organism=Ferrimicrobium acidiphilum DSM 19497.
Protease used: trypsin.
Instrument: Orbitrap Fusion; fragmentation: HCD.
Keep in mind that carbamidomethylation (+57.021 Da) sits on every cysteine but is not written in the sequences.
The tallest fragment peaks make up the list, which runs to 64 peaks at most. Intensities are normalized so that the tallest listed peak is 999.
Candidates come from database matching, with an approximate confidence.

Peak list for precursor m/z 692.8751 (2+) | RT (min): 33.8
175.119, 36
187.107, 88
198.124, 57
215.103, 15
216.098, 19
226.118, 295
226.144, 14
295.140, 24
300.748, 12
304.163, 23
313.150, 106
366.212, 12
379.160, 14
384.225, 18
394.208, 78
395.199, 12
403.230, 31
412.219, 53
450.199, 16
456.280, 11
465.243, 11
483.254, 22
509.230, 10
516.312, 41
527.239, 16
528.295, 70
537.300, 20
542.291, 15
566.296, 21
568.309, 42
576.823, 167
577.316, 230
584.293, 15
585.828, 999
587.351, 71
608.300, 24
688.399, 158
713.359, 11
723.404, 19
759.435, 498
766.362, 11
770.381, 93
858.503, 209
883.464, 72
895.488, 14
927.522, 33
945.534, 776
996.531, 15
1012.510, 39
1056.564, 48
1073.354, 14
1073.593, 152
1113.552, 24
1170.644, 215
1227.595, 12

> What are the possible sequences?
* DVPQSVATALVER, probability 99%

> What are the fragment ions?
585.83 (y11^2+), 945.53 (y9), 759.44 (y7), 226.12 (int PQ), 577.32 (y11-17^2+), 1170.64 (y11), 858.50 (y8), 576.82 (y11-18^2+), 688.40 (y6), 1073.59 (y10), 313.15 (int PQS), 187.11 (a2), 587.35 (y5), 528.30 (y10-18^2+), 198.12 (int PQ-28), 412.22 (int VPQS), 1056.56 (y10-17), 516.31 (y4), 175.12 (y1), 927.52 (y9-18), 403.23 (y3), 295.14 (int PQS-18), 608.30 (b6-18), 304.16 (y2), 483.25 (int PQSVA), 537.30 (y10^2+), 216.10 (int QS), 215.10 (b2), 509.23 (b5-18)

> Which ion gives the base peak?
Ion: y11^2+. m/z: 585.828. Corresponds to the last 11 residues (PQSVATALVER), charge 2+.

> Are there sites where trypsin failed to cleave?
Zero.

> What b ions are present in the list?
b2.

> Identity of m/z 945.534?
The peak at m/z 945.534 is y9: the last 9 residues (SVATALVER), charge 1+.